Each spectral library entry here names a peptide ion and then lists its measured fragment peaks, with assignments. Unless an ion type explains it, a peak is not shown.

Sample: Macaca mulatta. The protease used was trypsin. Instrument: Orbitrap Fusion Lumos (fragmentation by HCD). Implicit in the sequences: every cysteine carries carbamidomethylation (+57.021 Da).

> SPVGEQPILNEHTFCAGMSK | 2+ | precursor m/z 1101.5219
#1 157.097  2409 "a2"
#2 169.133  962 "PV-CO internal"
#3 185.092  1440 "b2"
#4 197.129  685 "PV internal"
#5 234.146  1035 "y2"
#6 266.150  1834 "b3-H2O"
#7 284.161  2506 "b3"
#8 315.132  1255 "GEQ internal"
#9 341.183  1799 "b4"
#10 365.185  898 "y3"
#11 383.192  1270 "PVGE internal"
#12 422.209  2220 "y4"
#13 442.230  1077 "a5"
#14 452.216  1238 "b5-H2O"
#15 470.226  3319 "b5"
#16 493.245  1528 "y5"
#17 511.253  1289 "PVGEQ internal"
#18 580.275  2066 "b6-H2O"
#19 598.285  4980 "b6"
#20 653.278  1995 "y6"
#21 800.345  2170 "y7"
#22 802.886  1544 "y14++"
#23 808.421  1099 "b8"
#24 858.403  1892 "y15-NH3++"
#25 901.394  1978 "y8"
#26 919.429  529 "b17++"
#27 921.505  791 "b9"
#28 951.440  828 "y17-NH3++"
#29 1020.439  532 "y9-H2O"
#30 1038.454  2881 "y9"
#31 1092.516  788 "precursor-H2O++"
#32 1093.017  1555 "precursor-NH3++"
#33 1167.496  1260 "y10"
#34 1281.534  3382 "y11"
#35 1394.620  3025 "y12"
#36 1507.706  1069 "y13"
#37 1586.737  820 "y14-H2O"
#38 1587.726  1598 "y14-NH3"
#39 1604.757  10000 "y14"
#40 1715.792  1868 "y15-NH3"
#41 1918.880  1161 "y17"
Confidence: 0.99

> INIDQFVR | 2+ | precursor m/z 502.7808
#1 120.081  2623 "Imm-F"
#2 175.119  3158 "y1"
#3 200.141  2682 "a2"
#4 211.108  1255 "b2-NH3"
#5 228.135  7580 "b2"
#6 274.186  1124 "y2"
#7 549.314  4886 "y4"
#8 664.343  9788 "y5"
#9 777.427  10000 "y6"
#10 891.472  7915 "y7"
Confidence: 0.99